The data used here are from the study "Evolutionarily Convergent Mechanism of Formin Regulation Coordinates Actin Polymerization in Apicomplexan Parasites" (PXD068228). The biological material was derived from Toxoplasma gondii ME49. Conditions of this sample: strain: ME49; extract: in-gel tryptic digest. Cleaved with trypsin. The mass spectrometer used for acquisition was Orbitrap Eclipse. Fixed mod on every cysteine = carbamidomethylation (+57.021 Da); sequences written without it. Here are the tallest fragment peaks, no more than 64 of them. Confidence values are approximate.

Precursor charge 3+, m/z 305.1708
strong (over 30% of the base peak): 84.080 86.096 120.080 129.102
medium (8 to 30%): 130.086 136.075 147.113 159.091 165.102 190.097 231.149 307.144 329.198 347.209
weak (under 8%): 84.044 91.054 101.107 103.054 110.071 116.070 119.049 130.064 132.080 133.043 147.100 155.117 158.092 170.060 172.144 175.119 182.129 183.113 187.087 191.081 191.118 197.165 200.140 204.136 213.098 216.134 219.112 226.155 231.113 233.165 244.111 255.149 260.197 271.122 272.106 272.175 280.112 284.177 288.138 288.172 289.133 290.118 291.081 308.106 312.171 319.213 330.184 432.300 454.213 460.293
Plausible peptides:
* KAFLFCK (0.99)
Calculated mass: 912.4891 Da | Cleavages seen: 5 of 6 | Protein: Eukaryotic initiation factor-3 subunit 10, putative (TGME49_201680, S8GP08) | Protein's organism: Toxoplasma gondii | Measured neutral mass: 912.491 Da
Annotated peaks: 147.113 [y(1)]; 307.144 [y(2)]; 454.213 [y(3)]; 200.140 [b(2)]; 347.209 [b(3)]; 460.293 [b(4)]; 129.102 [y(1)-H2O]; 130.086 [y(1)-NH3]; 289.133 [y(2)-H2O]; 290.118 [y(2)-NH3]; 182.129 [b(2)-H2O]; 183.113 [b(2)-NH3]; 329.198 [b(3)-H2O]; 330.184 [b(3)-NH3]; 165.102 [b(3)-H2O^2]; 101.107 [a(1)]; 172.144 [a(2)]; 319.213 [a(3)]; 432.300 [a(4)]; 191.118 [internal-AF-CO]; 219.112 [internal-AF]; 280.112 [internal-FC-CO]; 308.106 [internal-FC]; 84.080 [Imm-K-NH3]; 86.096 [Imm-L/I]; 120.080 [Imm-F]; 133.043 [Imm-C(cam)]